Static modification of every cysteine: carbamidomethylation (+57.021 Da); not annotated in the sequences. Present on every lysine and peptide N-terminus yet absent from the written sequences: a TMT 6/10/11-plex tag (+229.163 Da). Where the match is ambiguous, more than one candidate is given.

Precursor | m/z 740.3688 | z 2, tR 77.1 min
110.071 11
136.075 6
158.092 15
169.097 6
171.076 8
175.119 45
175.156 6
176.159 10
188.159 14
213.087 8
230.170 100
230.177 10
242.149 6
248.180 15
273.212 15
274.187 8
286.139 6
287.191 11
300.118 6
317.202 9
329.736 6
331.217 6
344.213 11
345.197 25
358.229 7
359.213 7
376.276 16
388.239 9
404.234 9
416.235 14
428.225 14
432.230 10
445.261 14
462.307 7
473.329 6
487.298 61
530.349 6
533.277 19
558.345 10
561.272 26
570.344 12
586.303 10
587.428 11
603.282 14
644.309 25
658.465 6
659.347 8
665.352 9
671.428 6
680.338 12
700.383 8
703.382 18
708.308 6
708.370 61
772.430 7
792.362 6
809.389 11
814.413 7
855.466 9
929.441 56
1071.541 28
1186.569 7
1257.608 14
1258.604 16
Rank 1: DSEM[Oxidation]IGDLQAR, 99%
Mods: oxidation on M4
Molecular formula: C57[13C]4H103N16[15N]O23S
Calculated monoisotopic mass: 1478.7238 Da
Mass error: -0.5 ppm
Share of listed intensity explained: 55%
Bond coverage: 7 of 10
Measured neutral mass: 1478.723 Da
Peak identities: 230.17 is intact tag | 487.30 is y4+ | 708.37 is parent-CH4SO++ | 929.44 is b7-CH4SO+ | 175.12 is y1+ | 1071.54 is y10-CH4SO+ | 561.27 is b3+ | 644.31 is b4-CH4SO+ | 345.20 is b1+ | 533.28 is a3+ | 158.09 is y1-NH3+ | 432.23 is b2+ | 404.23 is a2+ | 855.47 is y8-CH4SO+ | 317.20 is a1+ | 659.35 is y6+ | 772.43 is y7+ | 814.41 is b6-CH4SO+ | 286.14 is int(IGD) | 708.31 is b4+

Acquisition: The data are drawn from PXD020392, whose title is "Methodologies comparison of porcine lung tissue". Sample from Sus scrofa domesticus. Recorded for this sample: material: lung tissue; tmt mix: control and hydrogen sulfide inhalation lung samples; fraction: fraction 4. Cleaved with trypsin. How were the spectra acquired? On Orbitrap Fusion Lumos, using HCD.